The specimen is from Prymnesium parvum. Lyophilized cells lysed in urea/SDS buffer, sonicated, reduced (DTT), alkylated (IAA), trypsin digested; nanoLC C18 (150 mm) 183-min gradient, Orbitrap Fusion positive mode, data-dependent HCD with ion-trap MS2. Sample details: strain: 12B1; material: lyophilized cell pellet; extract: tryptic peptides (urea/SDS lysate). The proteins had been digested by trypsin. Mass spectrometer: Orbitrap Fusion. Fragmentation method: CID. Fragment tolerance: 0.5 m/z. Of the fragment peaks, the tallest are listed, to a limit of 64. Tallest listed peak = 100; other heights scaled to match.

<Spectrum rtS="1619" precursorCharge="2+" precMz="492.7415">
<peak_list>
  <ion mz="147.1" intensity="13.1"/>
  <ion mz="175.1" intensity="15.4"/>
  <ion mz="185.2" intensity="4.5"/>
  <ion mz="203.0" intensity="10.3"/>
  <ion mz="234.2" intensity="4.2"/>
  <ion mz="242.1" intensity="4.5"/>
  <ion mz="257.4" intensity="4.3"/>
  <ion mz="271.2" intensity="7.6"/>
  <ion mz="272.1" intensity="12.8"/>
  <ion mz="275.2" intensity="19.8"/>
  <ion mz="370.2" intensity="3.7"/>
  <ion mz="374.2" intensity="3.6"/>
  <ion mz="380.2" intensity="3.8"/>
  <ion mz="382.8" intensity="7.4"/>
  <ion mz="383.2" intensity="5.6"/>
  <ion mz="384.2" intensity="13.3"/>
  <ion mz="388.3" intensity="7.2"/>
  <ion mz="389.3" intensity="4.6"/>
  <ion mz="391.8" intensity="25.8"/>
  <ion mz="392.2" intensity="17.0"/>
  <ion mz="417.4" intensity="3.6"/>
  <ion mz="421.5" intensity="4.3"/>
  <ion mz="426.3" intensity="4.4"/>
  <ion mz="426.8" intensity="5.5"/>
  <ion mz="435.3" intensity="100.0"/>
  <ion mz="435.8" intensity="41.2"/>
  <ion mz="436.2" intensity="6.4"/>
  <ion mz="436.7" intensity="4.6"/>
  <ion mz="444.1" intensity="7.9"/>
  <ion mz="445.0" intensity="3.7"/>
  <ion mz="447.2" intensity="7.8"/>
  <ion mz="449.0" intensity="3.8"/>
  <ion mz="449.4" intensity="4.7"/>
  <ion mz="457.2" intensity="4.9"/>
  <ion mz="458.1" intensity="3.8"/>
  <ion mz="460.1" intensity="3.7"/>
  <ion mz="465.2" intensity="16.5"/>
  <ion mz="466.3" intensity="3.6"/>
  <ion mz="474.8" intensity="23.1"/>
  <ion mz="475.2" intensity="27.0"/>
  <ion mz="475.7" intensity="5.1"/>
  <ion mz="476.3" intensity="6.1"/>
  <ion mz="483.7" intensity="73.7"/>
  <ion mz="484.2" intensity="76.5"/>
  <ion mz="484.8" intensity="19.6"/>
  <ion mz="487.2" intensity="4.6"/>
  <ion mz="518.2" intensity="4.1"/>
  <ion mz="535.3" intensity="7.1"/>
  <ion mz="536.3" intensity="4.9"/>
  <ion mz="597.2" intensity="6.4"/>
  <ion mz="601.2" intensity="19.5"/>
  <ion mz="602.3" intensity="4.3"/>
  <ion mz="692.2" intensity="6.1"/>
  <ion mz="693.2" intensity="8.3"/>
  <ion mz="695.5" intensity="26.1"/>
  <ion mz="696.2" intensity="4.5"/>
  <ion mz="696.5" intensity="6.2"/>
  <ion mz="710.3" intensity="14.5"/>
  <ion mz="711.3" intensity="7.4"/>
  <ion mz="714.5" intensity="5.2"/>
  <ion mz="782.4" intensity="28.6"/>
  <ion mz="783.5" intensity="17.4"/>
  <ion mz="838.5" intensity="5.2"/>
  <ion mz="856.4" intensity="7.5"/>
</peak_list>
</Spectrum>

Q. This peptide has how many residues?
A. Residues: 8.

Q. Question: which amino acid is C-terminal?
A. The residue is lysine (K).

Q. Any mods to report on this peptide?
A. Yes, report carbamidomethylation on C4.

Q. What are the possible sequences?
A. DSSC(+57.02)FLKK
Probability correct: 0.99

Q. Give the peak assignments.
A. y1 (147.1) | a2 (175.1) | b2 (203.0) | b3-18 (272.1) | y2 (275.2) | y3 (388.3) | y6(2+) (391.8) | y7(2+) (435.3) | parent-18(2+) (483.7) | y4 (535.3) | b5 (597.2) | b6-18 (692.2) | y5 (695.5) | b6 (710.3) | b6 M+1 (711.3) | y6 (782.4) | y6 M+1 (783.5)